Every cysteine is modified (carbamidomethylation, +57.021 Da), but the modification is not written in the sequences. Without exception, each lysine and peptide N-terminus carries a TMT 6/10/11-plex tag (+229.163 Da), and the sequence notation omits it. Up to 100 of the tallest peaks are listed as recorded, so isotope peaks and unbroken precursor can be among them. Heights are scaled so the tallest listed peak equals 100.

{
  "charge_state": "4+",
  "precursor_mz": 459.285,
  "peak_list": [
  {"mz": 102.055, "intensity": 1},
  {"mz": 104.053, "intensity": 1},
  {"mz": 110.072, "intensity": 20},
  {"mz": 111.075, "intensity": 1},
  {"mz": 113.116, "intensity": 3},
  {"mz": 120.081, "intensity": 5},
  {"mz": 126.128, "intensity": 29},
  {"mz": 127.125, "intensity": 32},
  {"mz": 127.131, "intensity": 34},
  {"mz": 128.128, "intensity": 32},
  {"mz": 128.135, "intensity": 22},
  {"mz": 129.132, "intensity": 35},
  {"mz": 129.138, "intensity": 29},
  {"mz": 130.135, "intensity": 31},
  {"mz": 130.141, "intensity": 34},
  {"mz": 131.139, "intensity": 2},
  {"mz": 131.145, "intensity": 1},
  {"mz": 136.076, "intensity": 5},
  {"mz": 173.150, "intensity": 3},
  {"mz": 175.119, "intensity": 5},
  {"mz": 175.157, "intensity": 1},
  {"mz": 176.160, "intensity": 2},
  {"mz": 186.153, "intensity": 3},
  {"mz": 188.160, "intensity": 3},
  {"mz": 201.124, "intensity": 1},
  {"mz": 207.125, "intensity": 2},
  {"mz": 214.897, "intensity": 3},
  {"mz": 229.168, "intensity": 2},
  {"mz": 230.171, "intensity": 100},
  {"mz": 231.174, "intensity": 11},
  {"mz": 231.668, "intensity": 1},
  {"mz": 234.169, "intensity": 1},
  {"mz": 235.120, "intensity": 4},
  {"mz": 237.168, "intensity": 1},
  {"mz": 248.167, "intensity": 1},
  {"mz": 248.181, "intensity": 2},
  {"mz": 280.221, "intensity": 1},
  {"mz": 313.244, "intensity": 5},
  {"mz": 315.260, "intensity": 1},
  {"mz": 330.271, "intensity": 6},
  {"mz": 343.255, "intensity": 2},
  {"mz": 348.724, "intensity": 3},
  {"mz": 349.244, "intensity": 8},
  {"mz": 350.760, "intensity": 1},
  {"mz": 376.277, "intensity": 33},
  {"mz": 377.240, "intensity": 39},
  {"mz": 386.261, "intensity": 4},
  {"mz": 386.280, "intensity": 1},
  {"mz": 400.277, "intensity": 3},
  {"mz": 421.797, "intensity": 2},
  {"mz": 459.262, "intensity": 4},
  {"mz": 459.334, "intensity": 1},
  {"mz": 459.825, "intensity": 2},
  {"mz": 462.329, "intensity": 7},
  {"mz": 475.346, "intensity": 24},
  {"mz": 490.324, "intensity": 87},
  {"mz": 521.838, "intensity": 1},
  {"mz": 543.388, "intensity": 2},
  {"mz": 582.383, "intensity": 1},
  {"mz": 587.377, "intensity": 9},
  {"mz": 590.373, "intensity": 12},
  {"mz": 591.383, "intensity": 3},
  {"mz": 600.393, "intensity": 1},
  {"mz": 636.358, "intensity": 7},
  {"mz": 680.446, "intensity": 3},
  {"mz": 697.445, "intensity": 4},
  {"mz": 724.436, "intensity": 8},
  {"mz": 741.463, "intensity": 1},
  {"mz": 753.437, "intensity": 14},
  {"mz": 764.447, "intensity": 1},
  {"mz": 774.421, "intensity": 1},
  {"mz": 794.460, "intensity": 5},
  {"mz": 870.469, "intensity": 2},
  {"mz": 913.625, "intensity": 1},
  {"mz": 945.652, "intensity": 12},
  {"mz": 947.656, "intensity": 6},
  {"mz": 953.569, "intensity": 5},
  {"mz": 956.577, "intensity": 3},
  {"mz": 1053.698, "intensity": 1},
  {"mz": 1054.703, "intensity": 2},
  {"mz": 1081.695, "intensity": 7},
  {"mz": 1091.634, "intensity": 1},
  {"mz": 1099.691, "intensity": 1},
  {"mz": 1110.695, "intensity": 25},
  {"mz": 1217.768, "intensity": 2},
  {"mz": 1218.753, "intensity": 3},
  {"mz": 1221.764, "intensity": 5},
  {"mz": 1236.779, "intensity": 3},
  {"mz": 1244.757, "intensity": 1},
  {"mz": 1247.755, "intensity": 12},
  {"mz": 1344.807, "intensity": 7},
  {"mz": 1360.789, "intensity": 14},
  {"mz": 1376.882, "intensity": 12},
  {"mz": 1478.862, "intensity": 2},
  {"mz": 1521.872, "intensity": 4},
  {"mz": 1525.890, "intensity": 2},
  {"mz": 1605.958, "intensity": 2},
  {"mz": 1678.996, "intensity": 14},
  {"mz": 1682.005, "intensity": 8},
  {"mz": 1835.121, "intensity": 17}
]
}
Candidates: {"FLPHKYDVK": 0.99}
Chemical formula: C80[13C]12H143N16[15N]3O19 | Calculated mass: 1833.1121 Da | Share of listed intensity explained: 77% | Backbone bonds with an ion: 8 of 8 | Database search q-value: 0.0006 | Source protein: Tyrosine-protein kinase BAZ1B (BAZ1B, Q9UIG0) | Residues: 217-225 | Neutral mass: 1833.111 Da
Ion assignments: imm(H) (110.07) | imm(H) 13C (111.08) | imm(F) (120.08) | reporter ion (126.13) | reporter ion (127.13) | reporter ion (127.13) | reporter ion (128.13) | reporter ion (128.14) | reporter ion (129.13) | reporter ion (129.14) | reporter ion (130.14) | reporter ion (130.14) | reporter ion (131.14) | reporter ion (131.15) | imm(Y) (136.08) | PH-28 internal (207.13) | tag ion (230.17) | tag ion 13C (231.17) | PH internal (235.12) | a_1 (349.24) | y_1 (376.28) | b_1 (377.24) | a_2 (462.33) | y_2 (475.35) | b_2 (490.32) | b_3 (587.38) | y_3 (590.37) | KYD internal (636.36) | b_4 (724.44) | y_4 (753.44) | PHKYD internal (870.47) | a_5 (1053.70) | b_5 (1081.70) | y_5 (1110.70) | b_6 (1244.76) | y_6 (1247.76) | y_7 (1344.81)

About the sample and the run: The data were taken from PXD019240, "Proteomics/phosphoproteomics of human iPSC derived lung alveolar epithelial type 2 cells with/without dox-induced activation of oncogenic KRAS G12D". Source species: Homo sapiens. Experimental condition: strain: iPSC line with NKX2-1 GFP and SFTPC tdTomato reporters; material: iPSC-derived alveolar epithelial type 2 cells; genotype: doxycycline-inducible KRAS G12D in AAVS1; extract: whole proteome; tmt mix: doxycycline vs vehicle. The proteins had been digested by trypsin. Instrument used: Q Exactive HF-X. Charge deconvolution was applied to those fragments whose charge was readable.